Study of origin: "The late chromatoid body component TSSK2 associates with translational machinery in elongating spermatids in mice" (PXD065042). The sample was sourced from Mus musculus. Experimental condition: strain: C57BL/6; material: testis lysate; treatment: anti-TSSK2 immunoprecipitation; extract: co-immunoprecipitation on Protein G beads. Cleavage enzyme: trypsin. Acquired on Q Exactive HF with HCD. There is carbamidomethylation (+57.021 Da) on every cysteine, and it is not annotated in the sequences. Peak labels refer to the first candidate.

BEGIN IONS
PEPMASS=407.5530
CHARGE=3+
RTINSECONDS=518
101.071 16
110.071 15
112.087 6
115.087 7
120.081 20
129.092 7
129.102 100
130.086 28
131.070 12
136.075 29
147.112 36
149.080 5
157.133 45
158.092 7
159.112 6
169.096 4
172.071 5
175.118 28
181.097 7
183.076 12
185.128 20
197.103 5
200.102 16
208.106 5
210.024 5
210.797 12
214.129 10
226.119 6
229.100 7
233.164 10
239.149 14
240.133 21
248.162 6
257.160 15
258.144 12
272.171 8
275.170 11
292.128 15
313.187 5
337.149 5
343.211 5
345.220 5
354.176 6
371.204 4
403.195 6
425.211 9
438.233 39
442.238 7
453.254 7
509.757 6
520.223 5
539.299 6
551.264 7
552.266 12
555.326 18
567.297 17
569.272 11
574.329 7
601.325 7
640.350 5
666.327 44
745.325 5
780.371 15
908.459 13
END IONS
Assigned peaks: 129.10 [y1-H2O], 157.13 [a2], 666.33 [y5], 438.23 [y3], 147.11 [y1], 136.08 [imm Y], 130.09 [y1-NH3], 185.13 [b2], 555.33 [b5], 101.07 [imm Q], 780.37 [y6], 257.16 [y2-H2O], 908.46 [y7], 258.14 [y2-NH3], 275.17 [y2], 569.27 [y4], 442.24 [AQKN internal], 551.26 [y4-H2O], 520.22 [PMYQ internal], 313.19 [b3], 371.20 [QKN internal]
Proposed peptide: LAQKNPMYQK
Est. probability: 0.99
Modifications: none
Chemical formula: C54H89N15O15S
Precursor error: -0.9 ppm
Bond coverage: 8 of 9
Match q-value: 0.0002
Protein's organism: Mus musculus
Precursor neutral mass: 1219.637 Da